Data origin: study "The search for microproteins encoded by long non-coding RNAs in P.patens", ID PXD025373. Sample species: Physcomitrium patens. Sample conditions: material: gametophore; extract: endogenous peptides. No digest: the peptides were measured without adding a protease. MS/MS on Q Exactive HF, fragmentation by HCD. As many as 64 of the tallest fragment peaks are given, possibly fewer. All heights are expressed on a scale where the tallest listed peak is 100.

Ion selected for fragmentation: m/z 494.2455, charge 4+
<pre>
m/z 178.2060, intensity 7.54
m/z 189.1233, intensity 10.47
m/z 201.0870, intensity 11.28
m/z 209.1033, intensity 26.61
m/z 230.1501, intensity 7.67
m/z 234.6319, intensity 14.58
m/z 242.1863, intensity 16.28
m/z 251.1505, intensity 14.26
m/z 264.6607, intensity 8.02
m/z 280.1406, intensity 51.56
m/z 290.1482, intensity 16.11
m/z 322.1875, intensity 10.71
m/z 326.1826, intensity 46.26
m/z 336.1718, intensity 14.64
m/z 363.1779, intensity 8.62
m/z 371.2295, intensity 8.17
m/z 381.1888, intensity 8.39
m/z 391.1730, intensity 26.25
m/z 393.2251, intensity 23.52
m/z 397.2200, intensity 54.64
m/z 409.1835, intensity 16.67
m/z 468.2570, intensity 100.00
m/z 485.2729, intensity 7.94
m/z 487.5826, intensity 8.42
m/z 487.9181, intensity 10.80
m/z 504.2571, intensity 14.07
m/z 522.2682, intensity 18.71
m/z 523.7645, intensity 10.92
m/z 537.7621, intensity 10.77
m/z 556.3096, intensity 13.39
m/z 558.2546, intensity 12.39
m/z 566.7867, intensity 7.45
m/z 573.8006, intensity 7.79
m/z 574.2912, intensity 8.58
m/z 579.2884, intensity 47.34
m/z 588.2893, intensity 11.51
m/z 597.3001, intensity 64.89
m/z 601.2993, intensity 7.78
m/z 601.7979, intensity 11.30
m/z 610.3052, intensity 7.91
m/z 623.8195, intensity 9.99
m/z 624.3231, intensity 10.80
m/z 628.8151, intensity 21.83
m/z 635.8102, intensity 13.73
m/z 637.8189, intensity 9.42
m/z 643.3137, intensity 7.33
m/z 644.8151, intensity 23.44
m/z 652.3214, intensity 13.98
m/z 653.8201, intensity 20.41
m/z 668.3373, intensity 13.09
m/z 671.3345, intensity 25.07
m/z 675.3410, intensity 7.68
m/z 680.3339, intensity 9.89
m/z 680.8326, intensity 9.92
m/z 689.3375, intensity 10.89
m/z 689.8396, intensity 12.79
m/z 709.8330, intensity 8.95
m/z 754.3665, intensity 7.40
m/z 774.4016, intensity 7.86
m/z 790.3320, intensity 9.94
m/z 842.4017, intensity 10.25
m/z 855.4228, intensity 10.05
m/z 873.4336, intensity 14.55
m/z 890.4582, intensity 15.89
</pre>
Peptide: LKENADTTKMSSAEAAHLG - very high
PTMs: none | Calculated mass: 1972.9524 Da | Error: +0.2 ppm | Share of listed intensity explained: 74% | Measured neutral mass: 1972.953 Da
Fragment matches: 189.1233 [y2], 201.0870 [internal AE], 209.1033 [internal AH], 230.1501 [internal TK], 234.6319 [y5²⁺], 242.1863 [b2], 251.1505 [internal HL], 280.1406 [internal AAH], 290.1482 [y6-H2O²⁺], 322.1875 [internal AHL], 326.1826 [y3], 336.1718 [b6²⁺], 371.2295 [b3], 393.2251 [internal AAHL], 397.2200 [y4], 409.1835 [internal EAAH], 468.2570 [y5], 485.2729 [b4], 556.3096 [b5], 566.7867 [b10²⁺], 579.2884 [y6-H2O], 597.3001 [y6], 601.2993 [b11-H2O²⁺], 601.7979 [y12²⁺], 610.3052 [b11²⁺], 643.3137 [y13-H2O²⁺], 644.8151 [b12-H2O²⁺], 652.3214 [y13²⁺], 653.8201 [b12²⁺], 668.3373 [y7], 671.3345 [b6], 680.3339 [b13-H2O²⁺], 680.8326 [b13-H2O²⁺ M+1], 689.3375 [b13²⁺], 689.8396 [b13²⁺ M+1], 709.8330 [y14²⁺], 754.3665 [b7-H2O], 842.4017 [y9], 855.4228 [b8-H2O], 873.4336 [b8]